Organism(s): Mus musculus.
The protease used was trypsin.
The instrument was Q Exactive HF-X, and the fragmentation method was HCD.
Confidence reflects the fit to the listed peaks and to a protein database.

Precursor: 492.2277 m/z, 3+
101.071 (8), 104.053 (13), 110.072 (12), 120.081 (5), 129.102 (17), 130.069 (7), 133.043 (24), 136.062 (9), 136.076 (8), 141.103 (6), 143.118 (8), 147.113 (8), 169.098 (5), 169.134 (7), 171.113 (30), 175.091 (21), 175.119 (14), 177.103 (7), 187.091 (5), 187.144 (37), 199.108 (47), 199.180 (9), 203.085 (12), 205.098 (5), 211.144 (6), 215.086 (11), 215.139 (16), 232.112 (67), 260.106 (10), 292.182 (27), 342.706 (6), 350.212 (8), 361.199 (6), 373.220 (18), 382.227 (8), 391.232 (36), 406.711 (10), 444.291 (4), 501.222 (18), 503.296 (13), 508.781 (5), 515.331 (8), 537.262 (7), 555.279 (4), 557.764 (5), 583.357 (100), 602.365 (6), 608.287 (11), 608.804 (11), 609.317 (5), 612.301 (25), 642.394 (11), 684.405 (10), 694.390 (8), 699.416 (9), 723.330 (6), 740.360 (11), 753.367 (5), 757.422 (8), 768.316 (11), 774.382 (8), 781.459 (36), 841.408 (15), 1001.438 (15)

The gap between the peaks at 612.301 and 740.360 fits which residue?
The gap amounts to 128.059; the matching residue is glutamine (Q) at residue mass 128.059.

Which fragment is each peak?
232.11 = a2; 612.30 = y5; 133.04 = a1; 501.22 = y8++; 1001.44 = y8; 841.41 = y7; 175.12 = y1; 110.07 = Imm-H; 740.36 = y6; 608.29 = y10++; 260.11 = b2; 101.07 = Imm-Q; 361.20 = y2; 723.33 = y6-NH3; 557.76 = y9++; 555.28 = y4

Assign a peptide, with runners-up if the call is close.
#1 C[Carbamidomethyl]VTLC[Carbamidomethyl]TQGGHWR (99%)
Probable second peptide in the scan: MAPTPIPTR [z=2] - 203.09 = b2; 373.22 = y3; 583.36 = y5; 684.41 = y6; 781.46 = y7